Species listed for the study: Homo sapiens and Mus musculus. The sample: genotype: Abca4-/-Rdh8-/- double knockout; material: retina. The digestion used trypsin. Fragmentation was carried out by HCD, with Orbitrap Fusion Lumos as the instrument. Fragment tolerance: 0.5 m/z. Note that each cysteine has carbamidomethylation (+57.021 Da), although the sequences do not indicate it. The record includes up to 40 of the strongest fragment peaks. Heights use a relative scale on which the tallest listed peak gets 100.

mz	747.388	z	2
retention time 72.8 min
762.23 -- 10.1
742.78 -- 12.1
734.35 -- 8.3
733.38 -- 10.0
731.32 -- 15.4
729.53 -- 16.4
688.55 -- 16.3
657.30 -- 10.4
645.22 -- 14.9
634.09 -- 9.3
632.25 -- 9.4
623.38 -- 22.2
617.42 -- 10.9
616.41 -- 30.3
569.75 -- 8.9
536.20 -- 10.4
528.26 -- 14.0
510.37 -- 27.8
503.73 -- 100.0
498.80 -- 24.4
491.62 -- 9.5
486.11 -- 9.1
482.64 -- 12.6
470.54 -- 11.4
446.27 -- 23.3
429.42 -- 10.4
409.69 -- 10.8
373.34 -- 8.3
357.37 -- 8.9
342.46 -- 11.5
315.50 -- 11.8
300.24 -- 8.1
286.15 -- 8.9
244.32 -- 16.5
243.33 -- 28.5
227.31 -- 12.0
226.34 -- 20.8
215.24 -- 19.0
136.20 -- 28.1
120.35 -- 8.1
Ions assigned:
mz,ion
623.38,y5
243.33,b2
342.46,b3
528.26,b4
657.30,b5
215.24,a2
510.37,y4 or b4-H2O
Best hit: LEVWETLLTSM[Oxidation]R (99%)
Calculated mass: 1492.7596 Da
Intensity explained: 20%
Source protein: Aryl-hydrocarbon-interacting protein-like 1 (Aipl1, Q924K1)
Taxon: Mus musculus
Order not fixed by the main ion series: L1-E2, T6-L7, L8-R12